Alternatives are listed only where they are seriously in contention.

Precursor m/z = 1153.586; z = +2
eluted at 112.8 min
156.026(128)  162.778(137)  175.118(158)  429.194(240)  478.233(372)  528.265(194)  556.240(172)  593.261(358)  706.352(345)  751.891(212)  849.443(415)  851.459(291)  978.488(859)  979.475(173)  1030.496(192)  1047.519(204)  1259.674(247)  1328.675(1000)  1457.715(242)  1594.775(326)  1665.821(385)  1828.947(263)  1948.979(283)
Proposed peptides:
#1 LEGELVAHEPAIQNVLDMAEK - 90%
Formula: C100H164N26O34S; Bond coverage: 9 of 20; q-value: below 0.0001; Source protein: Spectrin alpha chain, erythrocytic 1 (SPTA1, P02549); Organism: Homo sapiens; Order not shown by the fragments: L1-E4, L5-V6, P10-I12, Q13-V15, M18-K21
Ions assigned:
156.026(128)[?]  162.778(137)[?]  175.118(158)[?]  429.194(240)[b4]  478.233(372)[y4]  528.265(194)[?]  556.240(172)[?]  593.261(358)[y5]  706.352(345)[y6]  751.891(212)[?]  849.443(415)[b8]  851.459(291)[?]  978.488(859)[b9]  979.475(173)[?]  1030.496(192)[y9-NH3]  1047.519(204)[y9]  1259.674(247)[b12]  1328.675(1000)[y12]  1457.715(242)[y13]  1594.775(326)[y14]  1665.821(385)[y15]  1828.947(263)[b17]  1948.979(283)[?]

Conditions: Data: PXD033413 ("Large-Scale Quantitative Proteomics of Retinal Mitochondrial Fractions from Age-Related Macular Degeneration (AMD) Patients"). Biological source: Homo sapiens. Recorded for this sample: material: retinal pigment epithelium, organelle-enriched fraction; clinical group: early AMD (Minnesota Grading System stage 2). The proteins had been digested by trypsin. Acquisition was done on Orbitrap Fusion Lumos.